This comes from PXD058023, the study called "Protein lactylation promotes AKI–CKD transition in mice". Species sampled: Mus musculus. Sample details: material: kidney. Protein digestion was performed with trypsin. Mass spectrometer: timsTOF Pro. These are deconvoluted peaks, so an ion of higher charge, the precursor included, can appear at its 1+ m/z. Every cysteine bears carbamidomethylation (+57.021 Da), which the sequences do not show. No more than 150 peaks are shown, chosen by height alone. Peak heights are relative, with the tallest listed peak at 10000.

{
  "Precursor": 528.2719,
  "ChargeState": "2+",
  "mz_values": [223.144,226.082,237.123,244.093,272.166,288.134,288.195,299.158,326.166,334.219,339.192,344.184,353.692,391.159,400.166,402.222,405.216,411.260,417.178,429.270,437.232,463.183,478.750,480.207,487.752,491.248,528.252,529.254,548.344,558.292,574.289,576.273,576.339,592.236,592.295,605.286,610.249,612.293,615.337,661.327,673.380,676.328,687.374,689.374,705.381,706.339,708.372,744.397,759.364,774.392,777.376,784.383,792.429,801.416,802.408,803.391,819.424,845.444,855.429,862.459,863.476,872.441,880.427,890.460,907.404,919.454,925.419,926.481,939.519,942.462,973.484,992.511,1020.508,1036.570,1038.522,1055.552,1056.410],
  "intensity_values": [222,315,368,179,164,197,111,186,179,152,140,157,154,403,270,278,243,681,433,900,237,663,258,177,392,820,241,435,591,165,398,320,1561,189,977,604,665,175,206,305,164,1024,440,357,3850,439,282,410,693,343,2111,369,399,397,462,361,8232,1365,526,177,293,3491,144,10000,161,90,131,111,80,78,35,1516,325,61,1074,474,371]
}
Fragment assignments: 237.123 y(2) +AF, 480.207 y(4) +EN, 942.462 y(7) +TK[hydroxyisobutyryl]F, 429.270 b(3) +ITK[hydroxyisobutyryl], 576.339 b(4) +F, 705.381 b(5) +E, 819.424 b(6) +N, 890.460 b(7) +A, 463.183 y(4)-NH3, 610.249 y(5)-NH3, 411.260 b(3)-H2O, 687.374 b(5)-H2O, 801.416 b(6)-H2O, 548.344 a(4), 226.082 internal EN-H2O, 244.093 internal EN, 391.159 internal FEN, 491.248 internal K[hydroxyisobutyryl]FE, 592.295 internal TK[hydroxyisobutyryl]FE
Assignment: ITK[hydroxyisobutyryl]FENAF
Probability correct: 90%
PTMs: hydroxyisobutyrylation on K3
Molecular formula: C50H74N10O15
Theoretical neutral mass: 1054.5335 Da
Cleavages seen: 6 of 7
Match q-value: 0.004
Protein: ATP synthase F(1) complex subunit alpha, mitochondrial (Atp5f1a, Q03265)
Protein's organism: Mus musculus
Specificity: one end was not made by the enzyme
Order not fixed by the main ion series: T2-K3